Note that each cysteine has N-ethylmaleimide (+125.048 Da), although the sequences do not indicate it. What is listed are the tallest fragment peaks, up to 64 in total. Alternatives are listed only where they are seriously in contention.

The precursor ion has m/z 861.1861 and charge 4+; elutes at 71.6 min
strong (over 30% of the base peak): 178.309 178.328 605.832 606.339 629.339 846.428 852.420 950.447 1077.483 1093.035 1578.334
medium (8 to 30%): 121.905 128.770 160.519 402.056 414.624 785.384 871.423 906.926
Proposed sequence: RAITTSSEIAQVATISANGDEHVGNLIAQAM[Oxidation]EK
How sure: 60%
Runners-up: something else [40%]
Observed mass: 3440.715 Da
Marked peaks: 871.423 is y16^2; 906.926 is y17^2; 950.447 is y18^2; 1093.035 is y21^2; 846.428 is b8; 629.339 is b12^2

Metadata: The study's record names Yarrowia lipolytica and Rhodotorula toruloides. Experimental condition: strain: IFO0880; material: cells; method: label-free data-dependent acquisition, Orbitrap Fusion Lumos. Proteolytic enzyme: trypsin. Ion dissociation was performed by HCD.